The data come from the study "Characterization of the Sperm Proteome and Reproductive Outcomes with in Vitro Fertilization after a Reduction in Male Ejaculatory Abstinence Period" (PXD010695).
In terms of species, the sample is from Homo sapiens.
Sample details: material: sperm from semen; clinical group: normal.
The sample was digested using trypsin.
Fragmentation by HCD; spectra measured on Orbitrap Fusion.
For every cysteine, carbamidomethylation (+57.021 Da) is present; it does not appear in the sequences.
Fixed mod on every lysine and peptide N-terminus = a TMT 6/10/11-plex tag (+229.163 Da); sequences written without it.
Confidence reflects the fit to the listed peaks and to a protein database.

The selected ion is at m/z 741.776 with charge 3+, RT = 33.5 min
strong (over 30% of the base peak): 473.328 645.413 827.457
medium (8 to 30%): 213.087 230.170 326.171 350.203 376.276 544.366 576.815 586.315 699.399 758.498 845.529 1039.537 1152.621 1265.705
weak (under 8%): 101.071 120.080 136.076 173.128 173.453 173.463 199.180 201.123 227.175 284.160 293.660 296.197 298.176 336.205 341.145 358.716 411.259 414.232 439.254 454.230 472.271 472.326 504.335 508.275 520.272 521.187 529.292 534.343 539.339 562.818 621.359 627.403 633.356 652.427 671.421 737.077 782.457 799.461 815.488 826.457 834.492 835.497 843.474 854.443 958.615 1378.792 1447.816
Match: GNAGGIQPDLLISLTAPK
Estimated probability: 99%
Calculated monoisotopic mass: 2222.3040 Da | Matched intensity: 80% | Cleavages seen: 14 of 17 | Source protein: NAD(P)H-hydrate epimerase (NAXE, Q8NCW5) | Position in protein: 228-245 | Species: Homo sapiens | Order taken from the database: G1-A3, P8-D9
Marked peaks: {"imm. Q": 101.07, "int(IS-CO)": 173.13, "int(LL-CO)": 199.18, "int(IS)": 201.12, "int(PD)": 213.09, "int(LL)": 227.18, "intact tag": 230.17, "int(PDL)": 326.17, "int(QPD)": 341.15, "y1": 376.28, "int(PDLL)": 439.25, "int(IQPD)": 454.23, "b3": 472.27, "y2": 473.33, "b4": 529.29, "y3": 544.37, "b5": 586.32, "y4-H2O": 627.40, "y4": 645.41, "b6": 699.40, "y5": 758.50, "a7": 799.46, "b7": 827.46, "y6": 845.53, "y7": 958.62, "b9": 1039.54, "b10": 1152.62, "b11": 1265.71, "b12": 1378.79, "b13-H2O": 1447.82}